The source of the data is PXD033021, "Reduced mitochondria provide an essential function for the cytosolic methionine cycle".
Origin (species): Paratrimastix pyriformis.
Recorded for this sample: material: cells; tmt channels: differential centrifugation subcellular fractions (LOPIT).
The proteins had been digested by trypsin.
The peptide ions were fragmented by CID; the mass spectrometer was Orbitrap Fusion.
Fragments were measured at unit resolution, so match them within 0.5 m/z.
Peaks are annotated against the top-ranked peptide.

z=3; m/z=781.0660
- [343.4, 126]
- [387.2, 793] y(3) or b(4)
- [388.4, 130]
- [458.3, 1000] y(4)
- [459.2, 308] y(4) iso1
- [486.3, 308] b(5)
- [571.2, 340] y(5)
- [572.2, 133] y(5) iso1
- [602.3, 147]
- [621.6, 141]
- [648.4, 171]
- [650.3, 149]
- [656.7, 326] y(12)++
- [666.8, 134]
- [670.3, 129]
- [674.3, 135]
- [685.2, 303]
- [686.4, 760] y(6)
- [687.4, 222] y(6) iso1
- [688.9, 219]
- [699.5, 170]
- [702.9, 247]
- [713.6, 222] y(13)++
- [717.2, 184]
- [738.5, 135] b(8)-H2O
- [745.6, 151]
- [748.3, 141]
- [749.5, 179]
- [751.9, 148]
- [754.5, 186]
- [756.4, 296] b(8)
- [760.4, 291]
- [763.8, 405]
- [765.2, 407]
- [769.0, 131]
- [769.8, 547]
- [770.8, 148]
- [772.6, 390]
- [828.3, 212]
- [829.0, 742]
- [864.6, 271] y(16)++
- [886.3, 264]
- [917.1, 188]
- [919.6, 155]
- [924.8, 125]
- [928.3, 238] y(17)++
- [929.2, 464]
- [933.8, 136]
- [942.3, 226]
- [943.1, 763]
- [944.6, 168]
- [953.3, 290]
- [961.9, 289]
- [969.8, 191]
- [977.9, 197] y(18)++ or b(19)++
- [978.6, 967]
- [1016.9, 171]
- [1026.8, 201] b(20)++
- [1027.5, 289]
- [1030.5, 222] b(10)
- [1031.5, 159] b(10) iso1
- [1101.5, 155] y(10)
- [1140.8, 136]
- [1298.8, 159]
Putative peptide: SSVLVQAAC[Carbamidomethyl]NPLSTQVDIAPDR
Probability: 99%
Close rivals: none in contention
Mods: carbamidomethylation on C9 | Formula: C98H165N29O35S | Matched intensity: 35% | Bonds covered: 10 of 21 | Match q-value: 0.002 | Source protein: Membrane-associated protein (PAPYR_1043, A0ABQ8UVC9) | Residues: 428-449 | Taxon: Paratrimastix pyriformis | Order not shown by the fragments: S1-V5, P11-L12, S13-V16, A19-P20, D21-R22